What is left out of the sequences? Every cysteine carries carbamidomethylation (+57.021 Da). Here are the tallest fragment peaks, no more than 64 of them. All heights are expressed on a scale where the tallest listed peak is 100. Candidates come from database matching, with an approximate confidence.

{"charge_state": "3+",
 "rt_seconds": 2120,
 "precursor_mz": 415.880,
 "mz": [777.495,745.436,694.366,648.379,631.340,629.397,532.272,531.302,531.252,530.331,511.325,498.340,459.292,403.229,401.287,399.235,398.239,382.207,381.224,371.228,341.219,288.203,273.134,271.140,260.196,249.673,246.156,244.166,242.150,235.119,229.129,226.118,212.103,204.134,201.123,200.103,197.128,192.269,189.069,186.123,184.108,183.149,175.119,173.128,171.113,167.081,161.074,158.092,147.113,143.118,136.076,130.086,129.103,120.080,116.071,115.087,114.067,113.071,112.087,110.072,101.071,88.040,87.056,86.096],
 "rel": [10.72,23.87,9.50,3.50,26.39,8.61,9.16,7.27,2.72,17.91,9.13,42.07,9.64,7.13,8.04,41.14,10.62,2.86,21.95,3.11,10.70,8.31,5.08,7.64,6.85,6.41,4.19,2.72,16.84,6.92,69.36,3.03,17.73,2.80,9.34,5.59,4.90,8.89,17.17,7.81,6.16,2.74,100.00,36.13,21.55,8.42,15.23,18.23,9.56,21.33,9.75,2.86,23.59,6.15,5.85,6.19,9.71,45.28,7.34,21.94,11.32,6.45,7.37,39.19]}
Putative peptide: GNDCAVVAAQLK
Confidence in the match: fairly confident, 90%
Modifications: only the fixed ones; Elemental formula: C51H88N16O18S; Share of listed intensity explained: 16%; Cleavages seen: 5 of 11; Measured neutral mass: 1244.618 Da
Fragment ions:
immonium L/I: 86.096
immonium N: 87.056
immonium D: 88.040
immonium Q: 101.071
y1-18: 129.103
y1-17: 130.086
y1: 147.113
y2: 260.196
y3-17: 371.228
y4: 459.292
y5: 530.331
y6: 629.397
Probably mixed in: GMVPNPHLGPPK (3+, m/z 415.23): b2 189.069, y2 244.166, y3 341.219, y4 398.239, y5 511.325, y6 648.379, y7 745.436

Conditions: Organism: Schistosoma mansoni. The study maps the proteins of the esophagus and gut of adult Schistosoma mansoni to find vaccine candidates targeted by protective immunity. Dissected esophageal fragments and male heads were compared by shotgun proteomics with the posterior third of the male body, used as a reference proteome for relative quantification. Sample conditions: material: esophageal fragment; time: adult, 45 days after mouse infection. Proteins were subjected to digestion with trypsin.